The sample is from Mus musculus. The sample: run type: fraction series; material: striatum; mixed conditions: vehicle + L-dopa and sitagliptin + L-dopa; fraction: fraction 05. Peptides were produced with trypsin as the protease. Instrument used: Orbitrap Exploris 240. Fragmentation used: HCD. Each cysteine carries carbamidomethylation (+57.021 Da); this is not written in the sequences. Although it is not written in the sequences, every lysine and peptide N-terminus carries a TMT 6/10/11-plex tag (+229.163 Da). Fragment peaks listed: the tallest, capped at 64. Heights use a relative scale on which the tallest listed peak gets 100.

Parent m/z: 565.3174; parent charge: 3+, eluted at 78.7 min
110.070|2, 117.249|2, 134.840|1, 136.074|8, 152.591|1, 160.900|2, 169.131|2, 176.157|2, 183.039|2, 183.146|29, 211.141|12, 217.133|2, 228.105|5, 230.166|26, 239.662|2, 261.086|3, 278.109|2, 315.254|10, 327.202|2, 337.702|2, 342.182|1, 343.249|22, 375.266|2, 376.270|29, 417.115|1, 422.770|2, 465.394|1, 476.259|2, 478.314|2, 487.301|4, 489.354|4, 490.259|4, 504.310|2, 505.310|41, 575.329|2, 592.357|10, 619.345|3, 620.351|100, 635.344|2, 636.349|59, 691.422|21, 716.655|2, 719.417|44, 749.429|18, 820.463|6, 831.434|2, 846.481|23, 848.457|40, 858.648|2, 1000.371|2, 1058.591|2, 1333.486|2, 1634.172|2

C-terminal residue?
It is lysine (K).

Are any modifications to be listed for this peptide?
No, none to report.

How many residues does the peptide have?
Residue count: 10.

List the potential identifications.
IYNVEPLMEK [0.99]

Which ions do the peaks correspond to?
immonium Y 136.074
internal PL-CO 183.146
internal PL 211.141
cleaved tag 230.166
internal ME 261.086
internal YN 278.109
a1 315.254
internal PLM 342.182
b1 343.249
y1 376.270
a2 478.314
y2-H2O 487.301
y2 505.310
a3 592.357
b3 620.351
y3 636.349
a4 691.422
b4 719.417
y4 749.429
a5 820.463
b5-NH3 831.434
y5 846.481
b5 848.457
b7 1058.591

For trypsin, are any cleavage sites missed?
No site was missed.